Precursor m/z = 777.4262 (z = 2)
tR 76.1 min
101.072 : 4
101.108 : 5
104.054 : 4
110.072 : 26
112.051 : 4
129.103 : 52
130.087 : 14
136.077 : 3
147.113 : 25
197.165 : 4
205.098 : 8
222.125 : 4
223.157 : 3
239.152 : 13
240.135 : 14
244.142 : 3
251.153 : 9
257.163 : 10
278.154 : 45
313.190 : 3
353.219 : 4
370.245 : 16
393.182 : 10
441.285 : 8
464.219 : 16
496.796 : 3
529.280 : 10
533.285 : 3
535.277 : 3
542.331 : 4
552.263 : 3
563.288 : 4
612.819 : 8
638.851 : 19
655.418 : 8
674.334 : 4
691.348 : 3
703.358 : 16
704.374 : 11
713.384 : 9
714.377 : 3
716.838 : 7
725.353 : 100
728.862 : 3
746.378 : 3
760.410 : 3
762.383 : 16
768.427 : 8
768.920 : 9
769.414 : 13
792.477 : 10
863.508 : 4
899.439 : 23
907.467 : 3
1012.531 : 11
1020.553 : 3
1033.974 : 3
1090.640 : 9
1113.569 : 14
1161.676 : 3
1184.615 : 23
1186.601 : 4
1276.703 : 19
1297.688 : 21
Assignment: KQIATLHAQVADMK (99%)
Formula: C67H116N20O20S
Monoisotopic mass: 1552.8395 Da
Precursor mass error: -1.1 ppm
Bond coverage: 13 of 13
Source protein: Myosin-9 (MYH9, P35579)
Protein's organism: Homo sapiens
Neutral mass: 1552.838 Da
Order taken from the database: none
Fragment annotation:
101.072 : 4 "immonium Q"
101.108 : 5 "a1"
104.054 : 4 "immonium M"
110.072 : 26 "immonium H"
112.051 : 4 "?"
129.103 : 52 "y1-H2O"
130.087 : 14 "y1-NH3"
136.077 : 3 "?"
147.113 : 25 "y1"
197.165 : 4 "?"
205.098 : 8 "?"
222.125 : 4 "?"
223.157 : 3 "int(LH-CO)"
239.152 : 13 "b2-H2O"
240.135 : 14 "b2-NH3"
244.142 : 3 "?"
251.153 : 9 "int(LH)"
257.163 : 10 "b2"
278.154 : 45 "y2"
313.190 : 3 "int(QIA)"
353.219 : 4 "b3-NH3"
370.245 : 16 "b3"
393.182 : 10 "y3"
441.285 : 8 "b4"
464.219 : 16 "y4"
496.796 : 3 "?"
529.280 : 10 "?"
533.285 : 3 "?"
535.277 : 3 "?"
542.331 : 4 "b5"
552.263 : 3 "?"
563.288 : 4 "y5"
612.819 : 8 "?"
638.851 : 19 "b12++"
655.418 : 8 "b6"
674.334 : 4 "?"
691.348 : 3 "y6"
703.358 : 16 "?"
704.374 : 11 "b13++"
713.384 : 9 "y13++"
714.377 : 3 "?"
716.838 : 7 "?"
725.353 : 100 "?"
728.862 : 3 "?"
746.378 : 3 "?"
760.410 : 3 "?"
762.383 : 16 "y7"
768.427 : 8 "p-H2O++"
768.920 : 9 "p-NH3++"
769.414 : 13 "?"
792.477 : 10 "b7"
863.508 : 4 "b8"
899.439 : 23 "y8"
907.467 : 3 "?"
1012.531 : 11 "y9"
1020.553 : 3 "?"
1033.974 : 3 "?"
1090.640 : 9 "b10"
1113.569 : 14 "y10"
1161.676 : 3 "b11"
1184.615 : 23 "y11"
1186.601 : 4 "?"
1276.703 : 19 "b12"
1297.688 : 21 "y12"

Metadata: Sample organism: Homo sapiens. Conditions of this sample: material: cells; extract: HLA class I bound peptides (immunoprecipitation); fraction: SCX fraction 3. Fragmentation: HCD.